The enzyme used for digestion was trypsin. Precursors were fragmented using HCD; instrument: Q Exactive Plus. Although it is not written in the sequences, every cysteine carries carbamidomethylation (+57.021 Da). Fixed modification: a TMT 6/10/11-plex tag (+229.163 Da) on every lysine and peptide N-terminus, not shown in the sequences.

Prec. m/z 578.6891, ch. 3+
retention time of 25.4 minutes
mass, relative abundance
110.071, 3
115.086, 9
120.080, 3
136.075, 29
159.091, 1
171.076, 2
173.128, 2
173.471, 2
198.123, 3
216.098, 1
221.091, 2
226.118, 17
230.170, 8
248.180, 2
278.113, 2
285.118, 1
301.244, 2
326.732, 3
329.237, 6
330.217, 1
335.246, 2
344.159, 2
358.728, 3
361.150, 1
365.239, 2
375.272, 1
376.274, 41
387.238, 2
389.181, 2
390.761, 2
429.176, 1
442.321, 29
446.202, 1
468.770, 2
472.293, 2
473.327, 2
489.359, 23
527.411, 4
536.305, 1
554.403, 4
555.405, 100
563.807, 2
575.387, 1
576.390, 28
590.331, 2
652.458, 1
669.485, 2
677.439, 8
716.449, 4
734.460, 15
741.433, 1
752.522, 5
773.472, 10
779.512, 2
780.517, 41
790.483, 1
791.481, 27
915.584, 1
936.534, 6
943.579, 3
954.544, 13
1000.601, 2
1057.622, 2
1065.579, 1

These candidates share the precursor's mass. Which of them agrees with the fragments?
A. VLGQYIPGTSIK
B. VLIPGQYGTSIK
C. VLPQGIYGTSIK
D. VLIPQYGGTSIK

Option D. Matches (b and y ions) = 9 for A, 12 for B, 9 for C and 16 for D.

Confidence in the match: 99%
Ion assignments:
m/z 555.405: b3
m/z 376.274: y1
m/z 780.517: b5
m/z 136.075: immonium Y
m/z 442.321: b2
m/z 576.390: y3
m/z 791.481: y6
m/z 489.359: y2
m/z 226.118: int(PQ)
m/z 734.460: y5
m/z 954.544: y7
m/z 773.472: y6-H2O
m/z 677.439: y4
m/z 230.170: intact tag
m/z 329.237: b1
m/z 936.534: y7-H2O
m/z 752.522: a5
m/z 527.411: a3
m/z 716.449: y5-H2O
m/z 943.579: b6
m/z 198.123: int(PQ-CO)
m/z 358.728: y5-H2O²⁺
m/z 221.091: int(YG)
m/z 278.113: int(YGG)
m/z 1057.622: b8
m/z 1000.601: b7
m/z 387.238: y6-H2O²⁺
m/z 389.181: int(PQY)
m/z 468.770: y7-H2O²⁺
m/z 301.244: a1
m/z 590.331: y9²⁺
m/z 1065.579: y8-NH3
m/z 446.202: int(PQYG)
m/z 915.584: a6
m/z 216.098: int(GGT)
m/z 652.458: b4
m/z 330.217: y4-H2O²⁺